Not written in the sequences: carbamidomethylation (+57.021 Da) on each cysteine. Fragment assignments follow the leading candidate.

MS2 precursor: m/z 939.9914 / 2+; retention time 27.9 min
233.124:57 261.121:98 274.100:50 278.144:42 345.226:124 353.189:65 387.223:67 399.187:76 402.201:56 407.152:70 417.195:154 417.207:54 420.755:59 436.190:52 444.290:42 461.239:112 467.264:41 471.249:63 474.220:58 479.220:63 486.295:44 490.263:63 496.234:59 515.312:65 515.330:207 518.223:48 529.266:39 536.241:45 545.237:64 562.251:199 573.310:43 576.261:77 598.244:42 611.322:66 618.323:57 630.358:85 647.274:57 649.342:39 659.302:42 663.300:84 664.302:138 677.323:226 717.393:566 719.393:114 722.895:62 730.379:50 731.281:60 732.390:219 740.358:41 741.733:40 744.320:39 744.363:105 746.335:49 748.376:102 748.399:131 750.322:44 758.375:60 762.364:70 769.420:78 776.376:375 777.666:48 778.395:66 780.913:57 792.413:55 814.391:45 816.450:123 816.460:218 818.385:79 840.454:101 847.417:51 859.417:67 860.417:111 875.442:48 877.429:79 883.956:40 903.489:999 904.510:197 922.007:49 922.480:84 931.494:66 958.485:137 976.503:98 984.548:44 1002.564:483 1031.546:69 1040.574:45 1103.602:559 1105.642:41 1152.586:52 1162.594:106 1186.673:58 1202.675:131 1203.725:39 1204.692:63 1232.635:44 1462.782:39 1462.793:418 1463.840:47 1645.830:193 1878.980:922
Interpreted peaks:
mz,ion
345.226,y3
387.223,int. VTVS
399.187,b4-18
417.195,b4
444.290,y4
461.239,int. PYVT
496.234,b5-18
515.330,y5
630.358,y6
659.302,b6-18
677.323,b6
717.393,y7
722.895,y14-18(2+)
758.375,b7-18
776.376,b7
780.913,y15-17(2+)
816.460,y8
859.417,b8-18
877.429,b8
903.489,y9
931.494,p-17(2+)
958.485,b9-18
976.503,b9
984.548,y10-18
1002.564,y10
1103.602,y11
1162.594,b11
1202.675,y12
1462.793,y14
1878.980,p
Putative IDs:
1. ITSDPYVTVSVSN(deam)AVVAR	secure, 99%
Mods: deamidation on N13
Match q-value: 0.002
Neutral mass: 1877.968 Da

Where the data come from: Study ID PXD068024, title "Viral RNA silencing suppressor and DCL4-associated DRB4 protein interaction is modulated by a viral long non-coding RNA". The sample under study is from Nicotiana benthamiana. The study searches for host protein partners of the beet necrotic yellow vein virus silencing suppressor p14 in Nicotiana benthamiana leaves. Partners were captured by anti-Flag immunoprecipitation of transiently expressed Flag-p14 (against untagged p14) and by TurboID proximity labelling of TurboID-EYFP-p14 (against TurboID-EYFP), three biological replicates per construct, followed by LC-MS/MS. Sample conditions: material: leaf; treatment: TurboID-EYFP-p14 (bait); extract: streptavidin enrichment of biotinylated proteins; dose: 200 µM biotin; time: 40 h post-infiltration plus 6 h biotin; method: timsTOF Pro 2, DDA. The peptides result from digestion with trypsin.